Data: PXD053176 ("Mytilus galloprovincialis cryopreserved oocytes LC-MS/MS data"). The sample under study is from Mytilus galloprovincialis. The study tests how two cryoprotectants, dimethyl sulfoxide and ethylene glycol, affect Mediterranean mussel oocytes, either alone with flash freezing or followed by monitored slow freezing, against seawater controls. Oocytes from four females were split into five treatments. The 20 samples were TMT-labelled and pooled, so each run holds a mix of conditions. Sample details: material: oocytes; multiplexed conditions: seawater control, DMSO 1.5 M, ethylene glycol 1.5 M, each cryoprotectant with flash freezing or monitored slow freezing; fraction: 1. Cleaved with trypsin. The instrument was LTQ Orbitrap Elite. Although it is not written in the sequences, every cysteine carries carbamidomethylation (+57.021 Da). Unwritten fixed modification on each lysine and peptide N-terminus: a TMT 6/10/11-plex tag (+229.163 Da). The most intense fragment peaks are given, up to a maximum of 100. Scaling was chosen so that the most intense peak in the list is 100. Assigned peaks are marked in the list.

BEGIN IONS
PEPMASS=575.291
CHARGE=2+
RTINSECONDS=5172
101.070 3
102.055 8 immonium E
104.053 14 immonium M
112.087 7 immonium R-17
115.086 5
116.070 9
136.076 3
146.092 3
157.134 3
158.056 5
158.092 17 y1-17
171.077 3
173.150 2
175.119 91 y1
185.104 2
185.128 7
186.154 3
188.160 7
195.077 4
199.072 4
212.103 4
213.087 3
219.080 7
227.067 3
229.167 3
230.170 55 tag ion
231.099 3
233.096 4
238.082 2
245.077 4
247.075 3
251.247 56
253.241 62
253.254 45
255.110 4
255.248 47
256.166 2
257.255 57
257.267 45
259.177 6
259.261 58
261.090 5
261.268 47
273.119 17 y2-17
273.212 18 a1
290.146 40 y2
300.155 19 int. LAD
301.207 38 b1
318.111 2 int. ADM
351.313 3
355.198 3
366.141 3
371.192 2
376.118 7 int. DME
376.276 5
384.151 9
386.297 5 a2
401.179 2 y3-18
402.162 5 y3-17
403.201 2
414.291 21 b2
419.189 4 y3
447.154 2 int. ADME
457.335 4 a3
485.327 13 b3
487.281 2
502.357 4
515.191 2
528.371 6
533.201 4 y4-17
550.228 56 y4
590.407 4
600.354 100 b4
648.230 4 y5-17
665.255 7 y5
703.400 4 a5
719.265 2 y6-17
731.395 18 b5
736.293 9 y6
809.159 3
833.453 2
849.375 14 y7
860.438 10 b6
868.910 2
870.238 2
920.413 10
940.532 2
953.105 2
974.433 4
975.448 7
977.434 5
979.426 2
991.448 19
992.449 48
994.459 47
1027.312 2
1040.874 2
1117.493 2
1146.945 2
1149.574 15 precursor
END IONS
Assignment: ALADMEDR
Certainty: 0.99
Next best: n/a
Mods: only the fixed ones; Theoretical neutral mass: 1148.5699 Da; Explained intensity: 46%; Cleavages seen: 7 of 7; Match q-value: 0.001; Source protein: Solute carrier family 4 (Sodium borate transporter), member 11 (MGAL_10B053713, A0A8B6GND0); Taxon: Mytilus galloprovincialis